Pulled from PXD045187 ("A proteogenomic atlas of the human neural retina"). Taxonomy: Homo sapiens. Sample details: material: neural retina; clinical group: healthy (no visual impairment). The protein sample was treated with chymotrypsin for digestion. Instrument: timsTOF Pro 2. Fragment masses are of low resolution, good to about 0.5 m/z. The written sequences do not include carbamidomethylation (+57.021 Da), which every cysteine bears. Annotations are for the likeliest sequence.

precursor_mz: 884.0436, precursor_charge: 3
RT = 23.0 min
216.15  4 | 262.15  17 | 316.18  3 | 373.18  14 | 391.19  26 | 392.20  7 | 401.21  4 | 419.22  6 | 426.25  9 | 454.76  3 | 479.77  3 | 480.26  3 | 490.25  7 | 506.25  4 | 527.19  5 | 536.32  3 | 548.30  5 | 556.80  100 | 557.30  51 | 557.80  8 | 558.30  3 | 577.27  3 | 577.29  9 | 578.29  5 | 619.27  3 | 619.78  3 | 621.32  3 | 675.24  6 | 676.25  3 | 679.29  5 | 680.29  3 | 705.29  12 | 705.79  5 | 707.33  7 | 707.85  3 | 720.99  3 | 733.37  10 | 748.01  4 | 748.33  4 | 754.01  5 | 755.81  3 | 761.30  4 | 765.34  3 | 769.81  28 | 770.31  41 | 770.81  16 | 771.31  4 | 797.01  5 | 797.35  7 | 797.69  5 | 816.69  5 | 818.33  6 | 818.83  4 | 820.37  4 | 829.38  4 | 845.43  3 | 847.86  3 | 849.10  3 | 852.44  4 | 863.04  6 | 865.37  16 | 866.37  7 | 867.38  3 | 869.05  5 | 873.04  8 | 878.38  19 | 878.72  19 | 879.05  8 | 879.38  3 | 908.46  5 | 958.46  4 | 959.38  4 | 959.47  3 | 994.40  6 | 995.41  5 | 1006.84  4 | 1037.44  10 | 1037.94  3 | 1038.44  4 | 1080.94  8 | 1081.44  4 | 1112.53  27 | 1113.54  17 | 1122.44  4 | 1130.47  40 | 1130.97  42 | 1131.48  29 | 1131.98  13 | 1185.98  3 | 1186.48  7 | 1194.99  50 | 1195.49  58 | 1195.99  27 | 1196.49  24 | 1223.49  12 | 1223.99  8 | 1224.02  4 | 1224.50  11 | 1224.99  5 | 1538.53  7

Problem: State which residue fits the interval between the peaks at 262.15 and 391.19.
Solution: Measured gap 129.04 versus residue mass 129.04: a match to glutamate (E).

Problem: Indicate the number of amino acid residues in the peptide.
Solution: Length: 23 residues.

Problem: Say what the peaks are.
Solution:
| m/z | ion |
|---|---|
| 262.15 | y2 +GW |
| 391.19 | y3 +E |
| 490.25 | y4 +V |
| 577.29 | y5 +S |
| 733.37 | y6 +R |
| 958.46 | y8 +PQ |
| 479.77 | y8++ |
| 1112.53 | y10 +PG |
| 556.80 | y10++ |
| 621.32 | y11++ +E |
| 707.33 | y13++ +GD |
| 401.21 | b3 +RED |
| 679.29 | b5 +YD |
| 865.37 | b7 +SV |
| 994.40 | b8 +E |
| 1122.44 | b9 +Q |
| 619.27 | b10++ +D |
| 705.29 | b12++ +GD |
| 1538.53 | b13 +E |
| 769.81 | b13++ |
| 818.33 | b14++ +P |
| 1037.44 | b18++ |
| 1080.94 | b19++ +S |
| 1130.97 | b20++ +V |
| 1195.49 | b21++ +E |
| 1223.49 | b22++ +G |
| 748.33 | b6-H2O |
| 373.18 | a3 or y3-H2O |
| 878.38 | prec-H2O+++ |
| 392.20 | y3 isotope |
| 866.37 | b7 isotope |
| 995.41 | b8 isotope |
| 1113.54 | y10 isotope |

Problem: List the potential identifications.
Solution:
  REDYDSVEQDGDEPGPQRSVEGW (0.99)

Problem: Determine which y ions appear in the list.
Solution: y2, y3, y4, y5, y6, y8, y10, y11 and y13.